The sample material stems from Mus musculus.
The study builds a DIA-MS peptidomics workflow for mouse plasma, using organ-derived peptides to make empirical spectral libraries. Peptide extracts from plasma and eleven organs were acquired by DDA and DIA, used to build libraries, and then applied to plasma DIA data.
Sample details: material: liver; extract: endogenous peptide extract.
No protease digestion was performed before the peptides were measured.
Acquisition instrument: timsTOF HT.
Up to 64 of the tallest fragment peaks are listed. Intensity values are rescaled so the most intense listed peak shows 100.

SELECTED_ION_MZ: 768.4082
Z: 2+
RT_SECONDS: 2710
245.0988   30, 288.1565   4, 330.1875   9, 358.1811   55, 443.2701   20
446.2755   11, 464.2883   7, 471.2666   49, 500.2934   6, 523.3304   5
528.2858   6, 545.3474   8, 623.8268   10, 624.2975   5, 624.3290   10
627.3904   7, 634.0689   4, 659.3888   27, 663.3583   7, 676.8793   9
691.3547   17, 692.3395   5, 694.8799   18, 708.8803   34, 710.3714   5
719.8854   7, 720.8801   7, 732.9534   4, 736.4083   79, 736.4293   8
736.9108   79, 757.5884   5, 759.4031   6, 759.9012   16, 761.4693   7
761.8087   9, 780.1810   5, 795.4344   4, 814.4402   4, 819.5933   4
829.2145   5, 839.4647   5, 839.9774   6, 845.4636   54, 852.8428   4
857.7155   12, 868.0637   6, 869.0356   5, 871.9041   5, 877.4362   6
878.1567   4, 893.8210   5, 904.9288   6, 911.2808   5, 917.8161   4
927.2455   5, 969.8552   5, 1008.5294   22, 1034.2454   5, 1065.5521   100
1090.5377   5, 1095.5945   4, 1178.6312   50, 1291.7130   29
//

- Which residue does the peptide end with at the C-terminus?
  Threonine (T)

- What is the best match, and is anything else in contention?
  PM[Oxidation]ILGYWNVRGLT
Probability correct: 0.99

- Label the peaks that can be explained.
  - 245.0988: b2
- 330.1875: a3
- 358.1811: b3
- 443.2701: a4
- 446.2755: y4
- 464.2883: b5-CH4SO
- 471.2666: b4
- 500.2934: a5
- 528.2858: b5
- 545.3474: y5
- 623.8268: b10++
- 624.3290: b10++ iso1
- 659.3888: y6
- 663.3583: a6
- 691.3547: b6
- 708.8803: b12++
- 719.8854: y12++
- 736.4083: p-CH4SO++
- 736.9108: p-CH4SO++ iso1
- 759.4031: p-H2O++
- 759.9012: p-NH3++
- 845.4636: y7
- 877.4362: b7
- 1008.5294: y8
- 1065.5521: y9
- 1090.5377: b9
- 1178.6312: y10
- 1291.7130: y11

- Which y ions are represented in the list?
  y4, y5, y6, y7, y8, y9, y10, y11 and y12.

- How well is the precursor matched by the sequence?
  The calculated m/z equals 768.4056; accordingly, the error equals +3.4 ppm.

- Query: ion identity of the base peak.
  m/z 1065.5521, ion y9, the last 9 residues (GYWNVRGLT), charge 1+.

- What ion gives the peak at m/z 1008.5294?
  It is y8 at m/z 1008.5294: the last 8 residues (YWNVRGLT), charge 1+.